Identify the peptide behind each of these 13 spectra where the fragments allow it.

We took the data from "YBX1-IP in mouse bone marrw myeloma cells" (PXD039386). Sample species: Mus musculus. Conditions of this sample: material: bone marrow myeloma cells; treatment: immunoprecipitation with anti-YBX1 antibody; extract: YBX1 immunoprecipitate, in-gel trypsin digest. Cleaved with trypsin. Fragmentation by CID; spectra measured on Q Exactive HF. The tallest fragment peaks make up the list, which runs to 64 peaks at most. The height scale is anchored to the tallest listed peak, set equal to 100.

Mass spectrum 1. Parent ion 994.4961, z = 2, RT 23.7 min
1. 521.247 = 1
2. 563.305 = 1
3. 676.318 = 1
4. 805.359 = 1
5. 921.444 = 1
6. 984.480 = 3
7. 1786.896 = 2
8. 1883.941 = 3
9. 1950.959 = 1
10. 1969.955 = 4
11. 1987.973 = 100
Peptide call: SNHSLHETSSVFVDSLTK (90%)
Monoisotopic mass: 1986.9647 Da | Species: Mus musculus | Cleavage: one end was not made by the enzyme
Matched peaks: precursor at 1987.973 | y17-17 at 1883.941 | y16 at 1786.896 | b5-18 at 521.247 | b17^2 at 921.444 | b6 at 676.318 | b7 at 805.359 | y5 at 563.305

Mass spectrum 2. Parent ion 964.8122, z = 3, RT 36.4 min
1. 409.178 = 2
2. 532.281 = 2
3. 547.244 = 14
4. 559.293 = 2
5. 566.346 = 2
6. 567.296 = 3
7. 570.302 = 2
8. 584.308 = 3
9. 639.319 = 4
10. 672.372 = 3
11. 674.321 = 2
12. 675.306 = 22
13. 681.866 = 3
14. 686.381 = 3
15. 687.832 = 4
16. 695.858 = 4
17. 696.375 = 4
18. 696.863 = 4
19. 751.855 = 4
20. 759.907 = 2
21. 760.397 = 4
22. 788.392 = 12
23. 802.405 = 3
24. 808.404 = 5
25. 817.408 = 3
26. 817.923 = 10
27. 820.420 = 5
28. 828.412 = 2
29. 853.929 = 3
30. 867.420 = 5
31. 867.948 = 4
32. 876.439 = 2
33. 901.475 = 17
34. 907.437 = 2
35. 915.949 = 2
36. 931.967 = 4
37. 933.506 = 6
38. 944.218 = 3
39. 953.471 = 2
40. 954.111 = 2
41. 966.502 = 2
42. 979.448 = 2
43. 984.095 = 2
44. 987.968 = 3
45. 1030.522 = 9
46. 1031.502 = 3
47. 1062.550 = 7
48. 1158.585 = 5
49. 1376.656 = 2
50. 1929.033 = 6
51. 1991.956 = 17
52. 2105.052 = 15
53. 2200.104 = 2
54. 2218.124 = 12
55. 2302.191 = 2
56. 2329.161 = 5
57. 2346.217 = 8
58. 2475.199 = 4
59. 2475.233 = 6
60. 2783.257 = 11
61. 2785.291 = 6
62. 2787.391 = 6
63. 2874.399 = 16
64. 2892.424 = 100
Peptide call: LTK[+57.0215]DFSALESQLQDTQELLQEENR (30%); alternatively [+57.0215]-LTKDFSALESQLQDTQELLQEENR (25%); alternatively LTKD[+57.0215]FSALESQLQDTQELLQEENR (10%)
Matched peaks for the leading candidate: precursor at 2892.424 | y5 at 675.306 | y7 at 901.475 | b17 at 1991.956 | b18 at 2105.052 | y4 at 547.244 | y6 at 788.392 | b19 at 2218.124 | y8 at 1030.522 | b20 at 2346.217 | b9 at 1062.550 | b8 at 933.506 | b21 at 2475.233 | b20-17 at 2329.161 | y13^2 at 808.404 | y9 at 1158.585 | b7 at 820.420 | y12^2 at 751.855 | b16^2 at 931.967 | b11^2 at 639.319 | y11^2 at 687.832 | b12^2 at 695.858 | y21-18 at 2475.199 | b17-17^2 at 987.968 | b7-18 at 802.405 | b14^2 at 817.408 | y15-17^2 at 907.437 | b13^2 at 759.907 | y15^2 at 915.949 | b19-18 at 2200.104

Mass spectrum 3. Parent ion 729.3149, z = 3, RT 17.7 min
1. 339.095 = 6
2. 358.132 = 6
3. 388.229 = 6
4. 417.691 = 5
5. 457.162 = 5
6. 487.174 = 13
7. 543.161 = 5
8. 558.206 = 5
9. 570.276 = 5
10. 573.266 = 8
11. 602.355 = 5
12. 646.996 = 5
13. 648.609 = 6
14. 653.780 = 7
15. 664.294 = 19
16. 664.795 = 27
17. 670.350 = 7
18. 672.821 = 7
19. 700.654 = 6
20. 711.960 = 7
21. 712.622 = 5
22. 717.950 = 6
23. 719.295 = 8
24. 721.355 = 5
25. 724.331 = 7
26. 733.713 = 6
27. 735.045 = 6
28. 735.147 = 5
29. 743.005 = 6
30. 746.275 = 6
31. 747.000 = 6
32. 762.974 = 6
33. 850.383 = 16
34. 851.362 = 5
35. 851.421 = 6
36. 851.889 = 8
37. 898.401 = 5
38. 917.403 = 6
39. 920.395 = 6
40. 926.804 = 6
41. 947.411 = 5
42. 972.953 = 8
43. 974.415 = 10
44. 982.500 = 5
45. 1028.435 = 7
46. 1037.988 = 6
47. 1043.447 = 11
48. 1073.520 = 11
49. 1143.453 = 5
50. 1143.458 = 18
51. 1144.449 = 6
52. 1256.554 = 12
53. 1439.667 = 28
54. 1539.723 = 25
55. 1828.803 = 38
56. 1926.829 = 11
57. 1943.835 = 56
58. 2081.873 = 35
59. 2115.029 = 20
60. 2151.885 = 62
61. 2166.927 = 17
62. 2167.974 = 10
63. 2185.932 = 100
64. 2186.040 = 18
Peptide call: NQDEC[+57.0215]VIALH[+57.0215]DC[+57.0215]NGDVNR (50%); alternatively NQDEC[+57.0215]VIALHDC[+57.0215]NGD[+57.0215]VNR (10%); alternatively NQDEC[+57.0215]VIALHD[+57.0215]C[+57.0215]NGDVNR (10%)
Matched peaks for the leading candidate: precursor at 2185.932 | y16 at 1943.835 | y15 at 1828.803 | y11^2 M+1 at 664.795 | y13 at 1539.723 | y11^2 at 664.294 | y9 at 1143.458 | y14^2 at 850.383 | b4 at 487.174 | y10 at 1256.554 | y16-17 at 1926.829 | y3 at 388.229 | b6 at 746.275 | b3 at 358.132

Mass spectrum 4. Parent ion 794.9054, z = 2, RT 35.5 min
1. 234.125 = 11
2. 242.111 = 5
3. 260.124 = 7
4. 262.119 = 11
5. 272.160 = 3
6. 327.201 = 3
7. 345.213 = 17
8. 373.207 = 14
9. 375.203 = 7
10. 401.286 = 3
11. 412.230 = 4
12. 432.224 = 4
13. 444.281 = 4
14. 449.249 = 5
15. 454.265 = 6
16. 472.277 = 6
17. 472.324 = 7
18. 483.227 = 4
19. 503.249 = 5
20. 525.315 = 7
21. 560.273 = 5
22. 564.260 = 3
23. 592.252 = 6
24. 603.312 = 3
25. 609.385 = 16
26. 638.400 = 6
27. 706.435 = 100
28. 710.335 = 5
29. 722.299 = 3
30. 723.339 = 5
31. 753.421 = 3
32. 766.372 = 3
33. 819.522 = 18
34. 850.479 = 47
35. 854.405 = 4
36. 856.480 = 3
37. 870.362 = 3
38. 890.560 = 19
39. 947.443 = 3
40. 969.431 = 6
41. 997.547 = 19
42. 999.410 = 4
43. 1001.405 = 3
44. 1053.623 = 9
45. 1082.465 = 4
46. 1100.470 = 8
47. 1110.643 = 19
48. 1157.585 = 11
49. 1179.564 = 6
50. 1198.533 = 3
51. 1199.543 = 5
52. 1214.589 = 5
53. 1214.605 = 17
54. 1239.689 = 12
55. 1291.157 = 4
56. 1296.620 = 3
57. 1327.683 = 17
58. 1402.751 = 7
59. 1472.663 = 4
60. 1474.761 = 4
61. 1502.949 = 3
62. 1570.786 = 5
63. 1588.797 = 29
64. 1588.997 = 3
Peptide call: [+57.0215]-GFLGC[+57.0215]FPDIIGAHK (85%)
Monoisotopic mass: 1587.7868 Da | Species: Mus musculus
Matched peaks: y8 at 850.479 | precursor at 1588.797 | y9 at 997.547 | y11 at 1214.605 | y12 at 1327.683 | a2 at 234.125 | y10 at 1157.585 | b2 at 262.119 | b3 at 375.203 | y5 at 525.315 | b5 at 592.252 | y6 at 638.400 | b4 at 432.224 | y4 at 412.230 | y13 at 1474.761 | y7 at 753.421 | a5 at 564.260

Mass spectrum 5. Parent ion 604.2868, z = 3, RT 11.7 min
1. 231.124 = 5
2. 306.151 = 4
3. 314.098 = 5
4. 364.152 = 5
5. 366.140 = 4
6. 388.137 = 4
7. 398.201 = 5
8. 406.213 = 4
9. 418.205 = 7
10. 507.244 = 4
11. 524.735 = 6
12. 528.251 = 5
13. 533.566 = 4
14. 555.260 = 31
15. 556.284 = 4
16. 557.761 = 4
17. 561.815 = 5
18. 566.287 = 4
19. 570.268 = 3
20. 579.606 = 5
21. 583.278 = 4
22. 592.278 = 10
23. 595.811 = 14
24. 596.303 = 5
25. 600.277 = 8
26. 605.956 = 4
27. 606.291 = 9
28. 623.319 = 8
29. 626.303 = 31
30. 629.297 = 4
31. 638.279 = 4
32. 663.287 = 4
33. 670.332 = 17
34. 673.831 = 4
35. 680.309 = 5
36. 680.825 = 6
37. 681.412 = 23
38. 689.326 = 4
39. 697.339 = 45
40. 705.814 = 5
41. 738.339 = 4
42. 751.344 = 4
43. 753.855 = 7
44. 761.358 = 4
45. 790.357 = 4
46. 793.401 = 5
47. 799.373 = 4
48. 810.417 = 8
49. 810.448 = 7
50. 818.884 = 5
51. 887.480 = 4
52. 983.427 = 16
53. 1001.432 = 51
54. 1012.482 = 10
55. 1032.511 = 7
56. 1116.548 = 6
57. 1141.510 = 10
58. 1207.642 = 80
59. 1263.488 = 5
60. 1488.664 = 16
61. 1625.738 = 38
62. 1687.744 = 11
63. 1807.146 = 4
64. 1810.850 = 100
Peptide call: KH[+57.0215]EAFESDLAAHQDR (50%); alternatively K[+57.0215]HEAFESDLAAHQDR (25%); alternatively [+57.0215]-KHEAFESDLAAHQDR (15%)
Matched peaks for the leading candidate: precursor at 1810.850 | b8 at 1001.432 | y6 at 697.339 | y4 at 555.260 | y5 at 626.303 | b5 at 670.332 | y13 at 1488.664 | b8-18 at 983.427 | y9 at 1012.482 | y10 at 1141.510 | y7 at 810.417 | y3 at 418.205 | y12^2 at 680.309 | int(FES) at 364.152 | b14^2 at 818.884 | y7-17 at 793.401 | b9^2 at 557.761 | b13^2 at 761.358 | b6 at 799.373 | b2-17 at 306.151

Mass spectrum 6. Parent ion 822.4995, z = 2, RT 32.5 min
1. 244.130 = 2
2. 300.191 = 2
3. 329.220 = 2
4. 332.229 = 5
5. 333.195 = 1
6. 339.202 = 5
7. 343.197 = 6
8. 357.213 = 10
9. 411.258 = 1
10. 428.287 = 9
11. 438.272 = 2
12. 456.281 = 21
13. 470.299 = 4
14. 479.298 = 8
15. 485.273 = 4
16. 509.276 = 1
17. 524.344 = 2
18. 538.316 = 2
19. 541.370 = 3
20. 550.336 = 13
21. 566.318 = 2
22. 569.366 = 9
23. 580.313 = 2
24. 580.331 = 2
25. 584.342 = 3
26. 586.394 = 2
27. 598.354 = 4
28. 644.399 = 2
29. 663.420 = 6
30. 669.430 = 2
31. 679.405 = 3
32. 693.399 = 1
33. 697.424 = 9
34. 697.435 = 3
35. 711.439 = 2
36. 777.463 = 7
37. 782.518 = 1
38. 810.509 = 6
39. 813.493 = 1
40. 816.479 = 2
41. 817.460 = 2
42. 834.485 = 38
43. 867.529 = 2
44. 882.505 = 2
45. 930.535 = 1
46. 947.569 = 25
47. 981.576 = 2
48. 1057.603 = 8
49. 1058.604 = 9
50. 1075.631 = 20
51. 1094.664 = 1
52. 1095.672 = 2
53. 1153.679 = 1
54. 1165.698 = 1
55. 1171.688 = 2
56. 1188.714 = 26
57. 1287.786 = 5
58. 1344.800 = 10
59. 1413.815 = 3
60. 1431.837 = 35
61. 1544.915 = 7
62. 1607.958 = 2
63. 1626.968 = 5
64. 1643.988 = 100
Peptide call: VISGVLQLGNIAFK[+57.0215]K (70%); alternatively VISGVLQLGNIAFKK[+57.0215] (5%)
Matched peaks for the leading candidate: precursor at 1643.988 | y7 at 834.485 | y13 at 1431.837 | y10 at 1188.714 | y8 at 947.569 | b5 at 456.281 | y9 at 1075.631 | y4 at 550.336 | y12 at 1344.800 | b4 at 357.213 | b7 at 697.424 | b6 at 569.366 | y9-17 at 1058.604 | a5 at 428.287 | y3 at 479.298 | y14 at 1544.915 | y6 at 777.463 | b8 at 810.509 | y5 at 663.420 | b4-18 at 339.202 | y11 at 1287.786 | y2 at 332.229 | y13-18 at 1413.815 | a6 at 541.370 | int(SGV) at 244.130 | y9^2 at 538.316 | b3 at 300.191 | a4 at 329.220 | b5-18 at 438.272 | a7 at 669.430 | b9 at 867.529 | y10-17 at 1171.688 | b10 at 981.576 | y7-17 at 817.460 | y11^2 at 644.399 | a8 at 782.518 | b11 at 1094.664 | y8-17 at 930.535 | precursor-18^2 at 813.493 | int(FK[+57.0215]) at 333.195 | b12 at 1165.698

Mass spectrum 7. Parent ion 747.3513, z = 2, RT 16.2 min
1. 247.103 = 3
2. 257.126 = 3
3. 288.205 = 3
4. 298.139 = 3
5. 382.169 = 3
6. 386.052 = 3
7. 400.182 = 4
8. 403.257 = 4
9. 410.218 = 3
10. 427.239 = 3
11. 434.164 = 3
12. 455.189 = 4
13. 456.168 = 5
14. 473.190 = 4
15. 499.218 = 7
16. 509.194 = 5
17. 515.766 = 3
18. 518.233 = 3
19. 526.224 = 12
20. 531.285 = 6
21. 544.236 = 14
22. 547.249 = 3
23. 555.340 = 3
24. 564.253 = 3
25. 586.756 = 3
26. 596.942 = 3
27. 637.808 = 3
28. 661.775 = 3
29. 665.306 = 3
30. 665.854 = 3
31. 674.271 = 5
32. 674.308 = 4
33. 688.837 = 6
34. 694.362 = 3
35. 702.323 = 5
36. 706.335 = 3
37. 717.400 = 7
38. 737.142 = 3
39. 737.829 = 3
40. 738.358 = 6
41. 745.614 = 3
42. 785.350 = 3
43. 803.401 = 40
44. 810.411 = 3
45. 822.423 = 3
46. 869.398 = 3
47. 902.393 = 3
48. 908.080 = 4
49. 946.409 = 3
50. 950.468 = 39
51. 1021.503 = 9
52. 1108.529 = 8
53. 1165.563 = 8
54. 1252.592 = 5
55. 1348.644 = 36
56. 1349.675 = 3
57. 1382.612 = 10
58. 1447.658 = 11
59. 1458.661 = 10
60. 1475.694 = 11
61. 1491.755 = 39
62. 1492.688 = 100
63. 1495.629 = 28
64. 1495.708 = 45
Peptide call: [+57.0215]-SPSGSAFGSQENLR (70%)
Matched peaks: y7 at 803.401 | y8 at 950.468 | b6 at 544.236 | b6-18 at 526.224 | y9 at 1021.503 | y10 at 1108.529 | y11 at 1165.563 | precursor-18^2 at 738.358 | y4 at 531.285 | y12 at 1252.592 | b5 at 473.190 | b5-18 at 455.189 | int(PSGSA) at 400.182 | y2 at 288.205 | int(PSGSAF) at 547.249

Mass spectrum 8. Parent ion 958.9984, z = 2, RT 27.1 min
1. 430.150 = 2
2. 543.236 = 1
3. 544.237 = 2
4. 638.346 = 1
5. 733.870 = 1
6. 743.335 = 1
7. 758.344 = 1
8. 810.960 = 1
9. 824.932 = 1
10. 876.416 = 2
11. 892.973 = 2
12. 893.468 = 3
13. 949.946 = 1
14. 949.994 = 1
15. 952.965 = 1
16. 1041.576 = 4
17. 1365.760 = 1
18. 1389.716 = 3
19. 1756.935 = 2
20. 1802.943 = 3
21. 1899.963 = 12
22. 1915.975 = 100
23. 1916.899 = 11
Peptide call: EVLADRPLFPHVLC[+57.0215]HN (90%)
Monoisotopic mass: 1915.9727 Da | Species: Mus musculus | Cleavage: one end was not made by the enzyme
Matched peaks: b9 at 1041.576 | b15^2 M+1 at 893.468 | y11 at 1389.716 | y3 at 430.150 | y7 at 876.416 | b15^2 at 892.973 | y4 at 543.236 | b11^2 at 638.346 | precursor-18^2 at 949.994

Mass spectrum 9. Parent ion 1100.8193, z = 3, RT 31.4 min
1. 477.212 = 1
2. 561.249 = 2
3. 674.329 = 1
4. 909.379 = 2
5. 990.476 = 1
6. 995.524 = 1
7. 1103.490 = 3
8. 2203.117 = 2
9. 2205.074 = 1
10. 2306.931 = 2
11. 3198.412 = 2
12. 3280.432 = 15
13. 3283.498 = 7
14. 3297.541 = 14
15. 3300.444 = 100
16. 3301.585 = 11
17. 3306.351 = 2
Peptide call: no confident match

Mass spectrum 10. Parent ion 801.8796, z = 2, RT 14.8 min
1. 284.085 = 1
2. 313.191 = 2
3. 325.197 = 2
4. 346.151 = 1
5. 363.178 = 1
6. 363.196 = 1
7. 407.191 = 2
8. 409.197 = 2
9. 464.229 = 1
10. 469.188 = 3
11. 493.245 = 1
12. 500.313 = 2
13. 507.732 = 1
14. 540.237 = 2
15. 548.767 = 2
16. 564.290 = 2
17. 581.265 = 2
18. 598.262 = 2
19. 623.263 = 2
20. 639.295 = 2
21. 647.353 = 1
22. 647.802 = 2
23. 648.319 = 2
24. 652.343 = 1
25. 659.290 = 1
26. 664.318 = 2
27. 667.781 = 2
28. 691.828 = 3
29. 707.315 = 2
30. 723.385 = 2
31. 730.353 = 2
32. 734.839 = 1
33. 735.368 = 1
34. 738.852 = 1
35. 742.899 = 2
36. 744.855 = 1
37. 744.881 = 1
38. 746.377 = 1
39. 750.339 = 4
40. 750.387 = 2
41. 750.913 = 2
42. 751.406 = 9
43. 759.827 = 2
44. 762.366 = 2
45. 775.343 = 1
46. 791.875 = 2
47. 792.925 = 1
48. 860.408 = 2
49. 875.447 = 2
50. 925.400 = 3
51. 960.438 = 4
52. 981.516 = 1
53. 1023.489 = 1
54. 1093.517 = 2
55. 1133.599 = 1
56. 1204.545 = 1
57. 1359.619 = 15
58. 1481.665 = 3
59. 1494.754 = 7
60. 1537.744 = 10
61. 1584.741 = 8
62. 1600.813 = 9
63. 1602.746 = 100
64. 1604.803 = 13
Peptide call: N[+0.9840]KHEAM[+15.9949]ITDLEER (45%)
Matched peaks: precursor at 1602.746 | y11 at 1359.619 | b8-17 at 925.400 | y6 at 762.366 | b5 at 581.265 | y9 at 1093.517 | y7 at 875.447 | y10-18 at 1204.545 | b3-18 at 363.178

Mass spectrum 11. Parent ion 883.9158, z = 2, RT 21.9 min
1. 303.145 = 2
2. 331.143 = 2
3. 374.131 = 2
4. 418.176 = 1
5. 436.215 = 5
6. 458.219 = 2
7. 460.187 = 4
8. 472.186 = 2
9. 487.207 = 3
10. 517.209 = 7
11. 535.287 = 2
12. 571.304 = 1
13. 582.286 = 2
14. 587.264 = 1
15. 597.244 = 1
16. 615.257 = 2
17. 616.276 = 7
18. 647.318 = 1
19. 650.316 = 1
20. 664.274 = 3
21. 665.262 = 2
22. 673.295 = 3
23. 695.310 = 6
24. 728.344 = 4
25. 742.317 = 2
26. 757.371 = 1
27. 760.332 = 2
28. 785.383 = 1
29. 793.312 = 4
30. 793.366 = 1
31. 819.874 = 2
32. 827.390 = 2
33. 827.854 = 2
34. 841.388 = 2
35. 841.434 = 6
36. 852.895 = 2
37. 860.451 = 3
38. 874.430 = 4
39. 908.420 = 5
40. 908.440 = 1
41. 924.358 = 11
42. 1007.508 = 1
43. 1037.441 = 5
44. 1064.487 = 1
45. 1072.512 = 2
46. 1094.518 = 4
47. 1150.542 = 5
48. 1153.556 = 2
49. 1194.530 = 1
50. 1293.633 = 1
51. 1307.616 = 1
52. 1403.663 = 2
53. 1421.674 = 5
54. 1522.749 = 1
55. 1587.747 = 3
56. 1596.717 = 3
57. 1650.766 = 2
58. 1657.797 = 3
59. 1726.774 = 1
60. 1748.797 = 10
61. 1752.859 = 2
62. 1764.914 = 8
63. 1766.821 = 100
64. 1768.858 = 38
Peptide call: [+57.0215]-LC[+57.0215]EGVGSVNVC[+57.0215]VSSSR (90%)
Monoisotopic mass: 1765.8087 Da
Matched peaks: precursor at 1766.821 | b4 at 517.209 | b5 at 616.276 | y6 at 695.310 | y8 at 908.420 | y4 at 436.215 | y10 at 1094.518 | b3 at 460.187 | b6 at 673.295 | y15 at 1596.717 | b7-18 at 742.317 | b2 at 331.143 | b8-18 at 841.388 | b7 at 760.332 | a2 at 303.145 | b10 at 1072.512 | y5 at 535.287 | y9 at 1007.508 | y13 at 1307.616

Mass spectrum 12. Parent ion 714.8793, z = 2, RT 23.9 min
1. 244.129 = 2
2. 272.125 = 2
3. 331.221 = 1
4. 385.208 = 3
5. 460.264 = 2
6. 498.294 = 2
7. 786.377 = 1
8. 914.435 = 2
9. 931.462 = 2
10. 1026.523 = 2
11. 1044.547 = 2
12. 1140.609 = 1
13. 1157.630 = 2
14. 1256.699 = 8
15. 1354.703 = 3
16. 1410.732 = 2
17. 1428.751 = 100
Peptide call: [+57.0215]-DVLLQVEDERR (80%); alternatively D[+57.0215]VLLQVEDERR (10%)
Species: Mus musculus
Matched peaks for the leading candidate: precursor at 1428.751 | y10 at 1256.699 | b3 at 385.208 | y9 at 1157.630 | y3 at 460.264 | y8 at 1044.547 | b2 at 272.125 | y7 at 931.462 | a2 at 244.129 | y7-17 at 914.435 | b4 at 498.294 | y2 at 331.221 | y6-17 at 786.377 | y9-17 at 1140.609

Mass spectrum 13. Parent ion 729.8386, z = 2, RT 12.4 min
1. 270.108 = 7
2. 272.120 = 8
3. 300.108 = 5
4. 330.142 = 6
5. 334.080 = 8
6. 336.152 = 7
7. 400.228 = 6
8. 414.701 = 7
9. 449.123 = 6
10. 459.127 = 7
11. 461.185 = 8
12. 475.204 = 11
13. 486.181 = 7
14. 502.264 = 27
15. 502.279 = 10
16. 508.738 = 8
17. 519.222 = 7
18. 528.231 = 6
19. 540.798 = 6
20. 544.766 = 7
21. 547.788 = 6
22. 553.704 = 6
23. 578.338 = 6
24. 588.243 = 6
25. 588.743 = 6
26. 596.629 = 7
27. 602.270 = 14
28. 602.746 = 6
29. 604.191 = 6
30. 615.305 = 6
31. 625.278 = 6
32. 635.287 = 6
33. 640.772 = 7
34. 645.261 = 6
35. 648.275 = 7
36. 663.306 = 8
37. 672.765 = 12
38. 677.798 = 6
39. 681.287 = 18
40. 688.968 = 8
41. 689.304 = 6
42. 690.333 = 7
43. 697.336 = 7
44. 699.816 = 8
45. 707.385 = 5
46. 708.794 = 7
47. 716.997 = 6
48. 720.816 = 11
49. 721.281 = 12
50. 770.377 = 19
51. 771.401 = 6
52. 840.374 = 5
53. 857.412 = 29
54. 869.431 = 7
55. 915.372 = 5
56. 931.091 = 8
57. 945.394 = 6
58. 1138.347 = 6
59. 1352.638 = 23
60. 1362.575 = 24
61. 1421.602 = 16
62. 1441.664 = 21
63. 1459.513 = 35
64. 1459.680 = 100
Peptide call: VC[+57.0215]N[+0.9840]GGISPGNPGNSK (55%)
Matched peaks: y9 at 857.412 | y5 at 502.264 | y8 at 770.377 | b6 at 602.270 | b7 at 689.304 | y9-17 at 840.374